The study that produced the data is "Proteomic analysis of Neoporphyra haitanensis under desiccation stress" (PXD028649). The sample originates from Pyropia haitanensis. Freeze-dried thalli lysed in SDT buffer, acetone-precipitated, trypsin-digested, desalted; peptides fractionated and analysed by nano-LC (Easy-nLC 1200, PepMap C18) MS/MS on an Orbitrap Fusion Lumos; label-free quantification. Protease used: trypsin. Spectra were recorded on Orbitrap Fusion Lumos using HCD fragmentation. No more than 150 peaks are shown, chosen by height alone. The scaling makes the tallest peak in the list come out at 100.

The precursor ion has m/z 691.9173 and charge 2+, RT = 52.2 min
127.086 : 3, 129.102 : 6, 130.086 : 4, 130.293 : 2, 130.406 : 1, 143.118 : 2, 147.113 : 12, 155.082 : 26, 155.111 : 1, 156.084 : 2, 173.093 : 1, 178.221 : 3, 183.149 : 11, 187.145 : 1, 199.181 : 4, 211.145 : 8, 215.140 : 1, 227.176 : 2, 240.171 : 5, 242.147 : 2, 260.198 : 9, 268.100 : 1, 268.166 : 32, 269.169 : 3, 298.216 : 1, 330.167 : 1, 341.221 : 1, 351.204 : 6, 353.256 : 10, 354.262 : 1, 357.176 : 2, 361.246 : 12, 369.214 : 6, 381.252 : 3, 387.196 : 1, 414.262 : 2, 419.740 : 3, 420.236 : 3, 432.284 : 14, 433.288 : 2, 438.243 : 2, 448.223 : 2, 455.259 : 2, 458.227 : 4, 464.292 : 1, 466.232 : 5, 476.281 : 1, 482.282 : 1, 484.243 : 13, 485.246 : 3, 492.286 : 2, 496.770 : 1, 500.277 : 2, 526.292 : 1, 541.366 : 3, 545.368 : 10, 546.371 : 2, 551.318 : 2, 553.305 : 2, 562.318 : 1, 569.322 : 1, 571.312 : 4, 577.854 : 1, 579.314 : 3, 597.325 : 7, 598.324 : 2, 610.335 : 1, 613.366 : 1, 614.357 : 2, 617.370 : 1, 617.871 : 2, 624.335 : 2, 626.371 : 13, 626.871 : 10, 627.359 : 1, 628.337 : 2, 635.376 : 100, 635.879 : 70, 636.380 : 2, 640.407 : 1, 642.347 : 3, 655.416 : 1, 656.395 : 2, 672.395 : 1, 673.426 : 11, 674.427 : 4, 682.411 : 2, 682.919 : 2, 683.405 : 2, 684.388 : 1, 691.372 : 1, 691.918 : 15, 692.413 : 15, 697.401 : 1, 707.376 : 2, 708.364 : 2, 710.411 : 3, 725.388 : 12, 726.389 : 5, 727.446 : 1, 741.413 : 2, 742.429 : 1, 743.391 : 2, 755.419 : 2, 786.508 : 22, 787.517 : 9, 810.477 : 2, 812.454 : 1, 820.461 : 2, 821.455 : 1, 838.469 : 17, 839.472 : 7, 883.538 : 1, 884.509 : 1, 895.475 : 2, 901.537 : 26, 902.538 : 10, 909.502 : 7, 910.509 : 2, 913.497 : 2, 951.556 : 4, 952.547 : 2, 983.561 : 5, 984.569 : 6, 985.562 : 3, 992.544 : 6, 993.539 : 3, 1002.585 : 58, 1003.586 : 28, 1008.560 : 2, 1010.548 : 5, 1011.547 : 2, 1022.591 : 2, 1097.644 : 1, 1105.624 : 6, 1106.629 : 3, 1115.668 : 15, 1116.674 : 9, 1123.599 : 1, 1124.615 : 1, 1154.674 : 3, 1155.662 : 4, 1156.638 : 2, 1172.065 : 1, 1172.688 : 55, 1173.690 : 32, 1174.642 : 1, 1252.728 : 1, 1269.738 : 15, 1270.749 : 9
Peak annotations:
147.113 → y1
260.198 → y2
361.246 → y3
432.284 → y4
545.368 → y5
673.426 → y6
786.508 → y7
901.537 → y8
1002.585 → y9
1115.668 → y10
1172.688 → y11
1269.738 → y12
635.376 → y12^2
211.145 → b2
268.166 → b3
381.252 → b4
597.325 → b6
710.411 → b7
838.469 → b8
951.556 → b9
1022.591 → b10
129.102 → y1-18
130.086 → y1-17
655.416 → y6-18
656.395 → y6-17
884.509 → y8-17
984.569 → y9-18
1154.674 → y11-18
1155.662 → y11-17
1252.728 → y12-17
626.371 → y12-18^2
464.292 → b5-18
579.314 → b6-18
820.461 → b8-18
1105.624 → b11-18
183.149 → a2
240.171 → a3
353.256 → a4
682.411 → a7
810.477 → a8
682.919 → p-18^2
683.405 → p-17^2
691.918 → p^2
127.086 → int(PG-28)
155.082 → int(PG)
173.093 → int(AT)
187.145 → int(LT-28)
215.140 → int(LT)
330.167 → int(LTD)
357.176 → int(DLQ)
369.214 → int(PGLT)
458.227 → int(TDLQ)
484.243 → int(PGLTD)
156.084 → int(PG) iso1
269.169 → b3 iso1
354.262 → a4 iso1
433.288 → y4 iso1
485.246 → int(PGLTD) iso1
546.371 → y5 iso1
598.324 → b6 iso1
626.871 → y12-18^2 iso1
635.879 → y12^2 iso1
636.380 → y12^2 iso2
674.427 → y6 iso1
787.517 → y7 iso1
839.472 → b8 iso1
902.538 → y8 iso1
1003.586 → y9 iso1
1106.629 → b11-18 iso1
1116.674 → y10 iso1
1173.690 → y11 iso1
1270.749 → y12 iso1
Leading candidate: IPGLTDLQIATLK (prob. 0.99)
Modified residues: none; Chemical formula: C63H111N15O19; Mass error: +1.4 ppm; Backbone bonds with an ion: 12 of 12; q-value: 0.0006; Observed mass: 1381.820 Da; Order taken from the database: none